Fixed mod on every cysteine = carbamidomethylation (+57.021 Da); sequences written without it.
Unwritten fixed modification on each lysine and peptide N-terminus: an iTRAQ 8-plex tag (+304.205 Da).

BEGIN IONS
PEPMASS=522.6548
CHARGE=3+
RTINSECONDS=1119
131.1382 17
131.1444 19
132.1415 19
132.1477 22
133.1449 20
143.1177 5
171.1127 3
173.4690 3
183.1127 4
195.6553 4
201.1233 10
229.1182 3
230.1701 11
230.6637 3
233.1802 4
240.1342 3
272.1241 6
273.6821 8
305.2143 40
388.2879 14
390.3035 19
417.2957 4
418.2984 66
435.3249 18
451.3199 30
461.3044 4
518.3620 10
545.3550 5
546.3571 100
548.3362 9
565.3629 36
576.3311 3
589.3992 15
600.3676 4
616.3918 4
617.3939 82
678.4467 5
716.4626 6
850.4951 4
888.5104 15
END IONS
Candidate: LQAVGDLNK 99%
Mods: only the fixed ones
Chemical formula: C55[13C]14H120N18[15N]2O20
Matched intensity: 71%
Bonds covered: 7 of 8
Precursor neutral mass: 1564.943 Da
Fragment annotation: {"internal AV-28": 143.1177, "internal AV": 171.1127, "internal DL-28": 201.1233, "internal DL": 229.1182, "internal VGD": 272.1241, "cleaved tag": 305.2143, "a1": 390.3035, "b1": 418.2984, "y1": 451.3199, "a2": 518.3620, "b2": 546.3571, "y2-17": 548.3362, "y2": 565.3629, "a3": 589.3992, "b3-17": 600.3676, "b3": 617.3939, "y3": 678.4467, "b4": 716.4626, "y5": 850.4951, "b6": 888.5104}

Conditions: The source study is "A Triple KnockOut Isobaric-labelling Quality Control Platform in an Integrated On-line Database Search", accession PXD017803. The sample analysed here came from Saccharomyces cerevisiae. Proteins were proteolysed with trypsin. The peptide ions were fragmented by HCD.